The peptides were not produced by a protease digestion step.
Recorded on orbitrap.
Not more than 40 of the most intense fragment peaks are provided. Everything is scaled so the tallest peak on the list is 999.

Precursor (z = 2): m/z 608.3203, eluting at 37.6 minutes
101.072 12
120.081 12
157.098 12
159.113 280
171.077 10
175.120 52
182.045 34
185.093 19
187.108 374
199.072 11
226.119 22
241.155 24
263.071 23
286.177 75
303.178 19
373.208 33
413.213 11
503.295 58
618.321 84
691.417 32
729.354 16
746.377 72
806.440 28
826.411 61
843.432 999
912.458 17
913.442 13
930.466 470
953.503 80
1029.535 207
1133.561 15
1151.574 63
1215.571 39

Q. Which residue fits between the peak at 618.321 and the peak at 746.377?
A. Gap of 128.056 observed, consistent with residue mass 128.059 for glutamine (Q).

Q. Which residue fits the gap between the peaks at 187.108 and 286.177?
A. The observed gap, 99.069, agrees with the residue mass of valine (V), 99.068.

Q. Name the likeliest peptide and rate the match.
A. SVVSPQDTVQR
How sure: 0.99

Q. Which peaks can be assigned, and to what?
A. {"imm Q": 101.072, "SP-CO internal": 157.098, "a2": 159.113, "y1": 175.120, "SP internal": 185.093, "b2": 187.108, "PQ internal": 226.119, "b3": 286.177, "y2": 303.178, "b4": 373.208, "y7-H2O^2+": 413.213, "y4": 503.295, "y5": 618.321, "y6-NH3": 729.354, "y6": 746.377, "y7-NH3": 826.411, "y7": 843.432, "y8-H2O": 912.458, "y8-NH3": 913.442, "y8": 930.466, "y9": 1029.535}

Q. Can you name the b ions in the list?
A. b2, b3 and b4.

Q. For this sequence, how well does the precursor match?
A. The theoretical m/z is 608.3200, which gives an error of +0.4 ppm.

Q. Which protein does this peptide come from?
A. Phosphomannomutase 1 (PMM1, Q92871), residues 239 to 249.